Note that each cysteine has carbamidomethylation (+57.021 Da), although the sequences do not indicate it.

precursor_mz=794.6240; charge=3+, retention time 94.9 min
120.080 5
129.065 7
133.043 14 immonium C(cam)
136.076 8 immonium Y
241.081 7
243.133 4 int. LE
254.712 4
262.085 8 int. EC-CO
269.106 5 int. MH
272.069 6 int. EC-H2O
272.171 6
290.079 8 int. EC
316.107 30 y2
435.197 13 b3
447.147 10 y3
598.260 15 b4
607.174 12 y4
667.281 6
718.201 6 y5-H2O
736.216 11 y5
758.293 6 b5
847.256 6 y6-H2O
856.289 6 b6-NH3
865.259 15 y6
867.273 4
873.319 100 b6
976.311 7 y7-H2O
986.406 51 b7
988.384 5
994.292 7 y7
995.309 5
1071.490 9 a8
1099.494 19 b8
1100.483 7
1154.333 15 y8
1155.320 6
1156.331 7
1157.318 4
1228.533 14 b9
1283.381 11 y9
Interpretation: RYDYCDILECEEECMHC [0.99]
Calculated monoisotopic mass: 2380.8527 Da | Cleavages seen: 13 of 16 | Protein match: Plasminogen (PLG, P00747) | Species: Homo sapiens | Measured neutral mass: 2380.850 Da | Cleavage: one end was not made by the enzyme | Order taken from the database: R1-D3, H16-C17

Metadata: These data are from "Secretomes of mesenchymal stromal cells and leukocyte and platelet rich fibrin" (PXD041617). Sample origin: Homo sapiens. The study compares the secreted proteome of human bone marrow mesenchymal stromal cells with that of leukocyte- and platelet-rich fibrin, an established growth-factor therapy, in the context of wound healing and regeneration. Conditioned media from three donors per group were analysed by label-free quantitative proteomics, with an additional pooled sample per group. The sample: material: L-PRF conditioned medium; extract: conditioned medium, 3 kDa ultrafiltration. The protein sample was treated with trypsin for digestion. How were the spectra acquired? On LTQ Orbitrap Elite, using HCD.